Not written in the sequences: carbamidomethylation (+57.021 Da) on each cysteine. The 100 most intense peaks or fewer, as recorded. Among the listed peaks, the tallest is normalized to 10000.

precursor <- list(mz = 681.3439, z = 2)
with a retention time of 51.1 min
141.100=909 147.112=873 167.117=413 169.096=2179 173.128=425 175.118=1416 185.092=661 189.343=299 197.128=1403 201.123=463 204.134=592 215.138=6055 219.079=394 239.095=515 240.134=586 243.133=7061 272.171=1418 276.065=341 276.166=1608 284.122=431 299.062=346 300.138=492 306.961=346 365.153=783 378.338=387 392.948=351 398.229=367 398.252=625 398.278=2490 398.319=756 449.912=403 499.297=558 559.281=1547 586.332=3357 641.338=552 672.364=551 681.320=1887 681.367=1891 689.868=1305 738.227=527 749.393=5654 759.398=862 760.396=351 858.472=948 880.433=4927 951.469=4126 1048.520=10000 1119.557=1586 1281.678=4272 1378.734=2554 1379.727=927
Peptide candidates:
- EIAPAMYSLNPR | high
Molecular formula: C60H96N16O18S
Calculated mass: 1360.6809 Da
Explained intensity: 61%
Cleavages seen: 9 of 11
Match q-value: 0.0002
Neutral mass: 1360.673 Da
Residues whose order the peaks leave open: E1-I2, L9-N10
Fragment annotation:
175.118 → y1+
272.171 → y2+
499.297 → y4+
586.332 → y5+
749.393 → y6+
880.433 → y7+
951.469 → y8+
1048.520 → y9+
1119.557 → y10+
243.133 → b2+
215.138 → a2+
141.100 → internal AP-CO
169.096 → internal AP
173.128 → internal SL-CO
201.123 → internal SL
240.134 → internal APA
300.138 → internal PAM

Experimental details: Origin (species): Schistosoma mansoni. Conditions of this sample: material: esophageal fragment of adult worm; time: adult, 45 days after mouse infection. The proteins had been digested by trypsin. Instrument: Q Exactive HF.